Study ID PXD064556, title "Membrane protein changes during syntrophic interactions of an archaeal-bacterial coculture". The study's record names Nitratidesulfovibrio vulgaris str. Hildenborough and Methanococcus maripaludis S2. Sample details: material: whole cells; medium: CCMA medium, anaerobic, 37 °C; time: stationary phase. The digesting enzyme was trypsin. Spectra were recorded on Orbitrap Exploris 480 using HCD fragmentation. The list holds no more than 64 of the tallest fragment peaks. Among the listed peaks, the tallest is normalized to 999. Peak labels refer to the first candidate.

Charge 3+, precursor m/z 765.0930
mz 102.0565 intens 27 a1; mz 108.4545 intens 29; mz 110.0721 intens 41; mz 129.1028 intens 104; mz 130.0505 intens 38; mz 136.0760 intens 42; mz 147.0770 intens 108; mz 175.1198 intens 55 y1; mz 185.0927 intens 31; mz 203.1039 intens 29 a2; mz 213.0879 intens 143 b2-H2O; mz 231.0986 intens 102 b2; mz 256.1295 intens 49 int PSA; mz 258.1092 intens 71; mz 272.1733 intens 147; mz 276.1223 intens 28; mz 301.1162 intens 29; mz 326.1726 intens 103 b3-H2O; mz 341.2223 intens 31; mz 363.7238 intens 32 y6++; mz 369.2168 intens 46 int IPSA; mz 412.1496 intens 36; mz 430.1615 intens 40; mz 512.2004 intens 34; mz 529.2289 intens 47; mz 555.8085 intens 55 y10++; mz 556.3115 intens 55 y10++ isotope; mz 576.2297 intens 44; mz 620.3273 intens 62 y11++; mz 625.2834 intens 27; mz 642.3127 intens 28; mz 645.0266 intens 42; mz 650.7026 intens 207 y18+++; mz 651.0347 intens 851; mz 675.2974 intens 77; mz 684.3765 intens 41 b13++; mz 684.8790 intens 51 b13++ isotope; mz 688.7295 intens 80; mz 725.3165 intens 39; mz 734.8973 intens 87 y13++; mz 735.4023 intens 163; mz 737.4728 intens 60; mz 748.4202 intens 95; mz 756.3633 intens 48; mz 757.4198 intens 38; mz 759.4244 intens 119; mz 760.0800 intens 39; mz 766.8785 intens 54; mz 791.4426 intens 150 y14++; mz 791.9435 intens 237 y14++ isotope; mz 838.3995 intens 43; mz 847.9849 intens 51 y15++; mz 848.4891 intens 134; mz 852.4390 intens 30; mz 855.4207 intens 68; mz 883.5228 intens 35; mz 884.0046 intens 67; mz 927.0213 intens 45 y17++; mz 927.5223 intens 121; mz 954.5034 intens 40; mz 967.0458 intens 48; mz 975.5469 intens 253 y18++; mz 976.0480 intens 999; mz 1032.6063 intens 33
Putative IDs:
1. ETIPSAILTKEPSAELRPGQR 99%
Mods: none | Calculated mass: 2292.2438 Da | Precursor error: +5.8 ppm | Matched intensity: 31% | Protein: Glutamine-dependent NAD(+) synthetase (nadE, Q72BM5) | Residues: 458-478 | Taxon: Nitratidesulfovibrio vulgaris | Neutral mass: 2292.257 Da | Residues whose order the peaks leave open: E1-T2, S5-A6, T9-K10, P12-S13, A14-E15, L16-Q20